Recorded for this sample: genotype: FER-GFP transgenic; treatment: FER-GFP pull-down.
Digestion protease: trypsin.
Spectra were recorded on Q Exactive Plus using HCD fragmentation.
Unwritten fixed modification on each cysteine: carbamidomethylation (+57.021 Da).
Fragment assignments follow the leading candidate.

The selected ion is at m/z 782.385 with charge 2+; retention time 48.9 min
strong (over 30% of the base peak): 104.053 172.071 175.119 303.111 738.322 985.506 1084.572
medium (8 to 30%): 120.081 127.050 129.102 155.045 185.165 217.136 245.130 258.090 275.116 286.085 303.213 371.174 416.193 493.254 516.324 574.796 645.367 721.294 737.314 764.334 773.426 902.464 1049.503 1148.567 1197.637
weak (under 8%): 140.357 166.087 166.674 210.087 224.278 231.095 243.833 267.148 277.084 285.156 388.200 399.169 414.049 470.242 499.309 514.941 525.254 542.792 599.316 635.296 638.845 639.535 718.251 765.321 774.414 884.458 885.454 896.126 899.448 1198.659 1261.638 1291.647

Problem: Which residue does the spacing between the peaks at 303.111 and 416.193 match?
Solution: Measured gap 113.082 versus residue mass 113.084: a match to leucine or isoleucine (L/I).

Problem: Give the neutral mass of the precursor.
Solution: 1562.755 Da. Working: subtract the proton mass 1.00728 from the m/z, then multiply by 2.

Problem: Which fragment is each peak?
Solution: 175.119 y1+ +R; 303.213 y2+ +K; 516.324 y4+ +NV; 645.367 y5+ +E; 773.426 y6+ +Q; 902.464 y7+ +E; 1049.503 y8+ +M[+15.9949]; 525.254 y8++; 1148.567 y9+ +V; 172.071 b2+ +GN; 303.111 b3+ +M; 416.193 b4+ +L; 884.458 y7-H2O+; 985.506 y8-CH4SO+; 493.254 y8-CH4SO++; 1084.572 y9-CH4SO+; 155.045 b2-NH3+; 286.085 b3-NH3+; 399.169 b4-NH3+; 275.116 a3+; 388.200 a4+; 217.136 internal ML-CO; 245.130 internal ML; 277.084 internal M[+15.9949]E; 104.053 Imm-M; 885.454 y7-H2O+ 13C

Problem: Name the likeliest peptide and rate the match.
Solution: GNMLVM[+15.9949]EQENVKR [firm, 99%]

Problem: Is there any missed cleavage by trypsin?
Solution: The chain stayed uncut after K12, which makes 1.

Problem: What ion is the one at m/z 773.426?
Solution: m/z 773.426 represents y6+, namely the last 6 residues (QENVKR), charge 1+.